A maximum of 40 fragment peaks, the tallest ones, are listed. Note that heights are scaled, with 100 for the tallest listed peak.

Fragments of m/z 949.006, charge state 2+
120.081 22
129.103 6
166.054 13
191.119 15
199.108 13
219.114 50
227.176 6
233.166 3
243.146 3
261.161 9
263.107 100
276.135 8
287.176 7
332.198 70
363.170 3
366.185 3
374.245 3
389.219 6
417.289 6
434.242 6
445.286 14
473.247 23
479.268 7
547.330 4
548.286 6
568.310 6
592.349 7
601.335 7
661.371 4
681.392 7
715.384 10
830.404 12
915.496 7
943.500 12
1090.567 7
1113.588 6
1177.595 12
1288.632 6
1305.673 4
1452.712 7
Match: AFLLFQSFLDNKPLPM[+15.9949]
Confidence in the match: almost certain
PTMs: oxidation on M16
Elemental formula: C91H137N19O23S
Theoretical neutral mass: 1895.9855 Da
Bond coverage: 13 of 15
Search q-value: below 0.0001
Order not shown by the fragments: A1-F2, P13-L14
What each peak is: 120.08 (F immonium), 166.05 (y1), 191.12 (a2), 199.11 (y2-64), 219.11 (b2), 227.18 (int(LL)), 233.17 (int(FL-28)), 243.15 (int(NK)), 261.16 (int(FL)), 263.11 (y2), 276.14 (int(FQ)), 332.20 (b3), 363.17 (int(FQS)), 374.25 (int(FLL)), 389.22 (int(LFQ)), 417.29 (a4), 445.29 (b4), 473.25 (y4), 592.35 (b5), 601.34 (y5), 715.38 (y6), 830.40 (y7), 943.50 (y8), 1090.57 (y9), 1177.60 (y10), 1288.63 (y11-17), 1305.67 (y11), 1452.71 (y12)

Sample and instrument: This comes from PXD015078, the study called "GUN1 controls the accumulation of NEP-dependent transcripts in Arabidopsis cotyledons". Derived from Arabidopsis thaliana. Conditions of this sample: strain: Col-0; genotype: wild type; material: seedlings (cotyledons); treatment: lincomycin; time: 6 days after sowing; extract: soluble protein fraction. Digestion protease: trypsin. Instrument = Q Exactive.